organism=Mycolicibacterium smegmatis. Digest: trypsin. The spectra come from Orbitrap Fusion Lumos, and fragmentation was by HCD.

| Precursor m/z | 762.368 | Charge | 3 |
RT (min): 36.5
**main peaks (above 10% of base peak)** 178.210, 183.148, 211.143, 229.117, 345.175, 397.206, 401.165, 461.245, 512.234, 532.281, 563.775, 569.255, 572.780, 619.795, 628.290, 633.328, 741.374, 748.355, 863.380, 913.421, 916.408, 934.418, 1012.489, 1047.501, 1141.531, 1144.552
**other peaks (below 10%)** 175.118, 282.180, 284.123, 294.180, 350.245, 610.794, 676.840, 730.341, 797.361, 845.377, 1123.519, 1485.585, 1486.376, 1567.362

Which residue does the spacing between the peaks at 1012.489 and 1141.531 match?
Observed difference: 129.042. Matching residue: glutamate (E). Residue mass: 129.043.

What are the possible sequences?
KTDPADLGDVEPLADDTASQAR (high, 99%)

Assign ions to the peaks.
175.118 y1; 461.245 y4; 532.281 y5; 633.328 y6; 748.355 y7; 863.380 y8; 934.418 y9; 1047.501 y10; 1144.552 y11; 572.780 y11(2+); 345.175 b3; 628.290 b6; 741.374 b7; 913.421 b9; 1012.489 b10; 1141.531 b11; 619.795 b12(2+); 730.341 y7-18; 845.377 y8-18; 916.408 y9-18; 563.775 y11-18(2+); 1123.519 b11-18; 610.794 b12-18(2+); 183.148 int PL-28; 211.143 int PL; 229.117 int DL; 282.180 int PLA; 284.123 int DPA; 397.206 int PADL; 401.165 int DLGD; 512.234 int PLADD; 569.255 int PADLGD

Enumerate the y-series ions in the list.
y1, y4, y5, y6, y7, y8, y9, y10 and y11.